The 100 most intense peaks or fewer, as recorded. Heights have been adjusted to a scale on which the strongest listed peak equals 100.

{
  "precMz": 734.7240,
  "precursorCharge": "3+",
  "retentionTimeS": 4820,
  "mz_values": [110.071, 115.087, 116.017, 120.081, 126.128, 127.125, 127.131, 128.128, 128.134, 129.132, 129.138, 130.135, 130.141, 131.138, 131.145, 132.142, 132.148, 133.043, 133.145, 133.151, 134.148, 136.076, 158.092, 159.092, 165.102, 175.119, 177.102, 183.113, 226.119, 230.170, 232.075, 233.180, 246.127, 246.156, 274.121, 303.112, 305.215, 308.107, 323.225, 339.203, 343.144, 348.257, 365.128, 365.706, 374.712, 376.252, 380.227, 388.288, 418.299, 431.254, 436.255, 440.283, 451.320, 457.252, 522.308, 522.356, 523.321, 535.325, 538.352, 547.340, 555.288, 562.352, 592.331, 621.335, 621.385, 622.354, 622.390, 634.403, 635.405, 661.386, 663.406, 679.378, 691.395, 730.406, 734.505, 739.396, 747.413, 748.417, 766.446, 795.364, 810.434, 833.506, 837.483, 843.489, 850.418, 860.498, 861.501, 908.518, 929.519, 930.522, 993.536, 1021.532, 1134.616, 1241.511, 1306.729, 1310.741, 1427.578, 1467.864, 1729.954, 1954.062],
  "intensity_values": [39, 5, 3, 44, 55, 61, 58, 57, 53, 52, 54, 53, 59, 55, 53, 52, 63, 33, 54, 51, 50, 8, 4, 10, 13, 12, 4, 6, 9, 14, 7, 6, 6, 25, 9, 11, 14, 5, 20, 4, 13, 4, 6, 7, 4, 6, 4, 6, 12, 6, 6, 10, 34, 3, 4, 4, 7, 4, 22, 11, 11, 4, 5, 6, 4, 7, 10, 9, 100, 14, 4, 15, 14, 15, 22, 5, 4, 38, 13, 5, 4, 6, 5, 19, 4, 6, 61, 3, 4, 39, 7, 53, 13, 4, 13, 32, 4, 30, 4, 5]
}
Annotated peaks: 126.13 reporter ion, 127.13 reporter ion, 127.13 reporter ion, 128.13 reporter ion, 128.13 reporter ion, 129.13 reporter ion, 129.14 reporter ion, 130.14 reporter ion, 130.14 reporter ion, 131.14 reporter ion, 131.15 reporter ion, 132.14 reporter ion, 132.15 reporter ion, 133.04 C(cam) immonium, 133.15 reporter ion, 133.15 reporter ion, 134.15 reporter ion, 274.12 internal-AAM, 303.11 internal-C(cam)AA, 305.22 tag ion, 418.30 b1, 451.32 y1, 538.35 y2, 547.34 b2, 635.41 y3, 661.39 b3, 730.41 b4-H2O, 748.42 b4, 766.45 y4, 833.51 a5, 837.48 y5, 843.49 b5-H2O, 861.50 b5, 908.52 y6, 993.54 a6, 1021.53 b6, 1134.62 b7
Suggested sequence: (tmtpro)-IENSLC(cam)IC(cam)AAMPSK(tmtpro) [near certain]
Modifications: a TMTpro tag on the N-terminus, carbamidomethylation on C6, carbamidomethylation on C8 and a TMTpro tag on K14 | Chemical formula: C81[13C]14H162N20[15N]4O28S3 | Bonds covered: 13 of 13 | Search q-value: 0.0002 | Source protein: Citron rho-interacting kinase (Cit, E9PSL7) | Location: 1722-1735 | Organism: Rattus norvegicus | Measured neutral mass: 2201.150 Da

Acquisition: Organism(s): Rattus norvegicus. Recorded for this sample: material: hippocampus; time: young adult (8 weeks old at start); tmt mix: ethanol gavage and water gavage rats; fraction: 10. Digestion of the proteins employed trypsin. Source instrument: Q Exactive HF.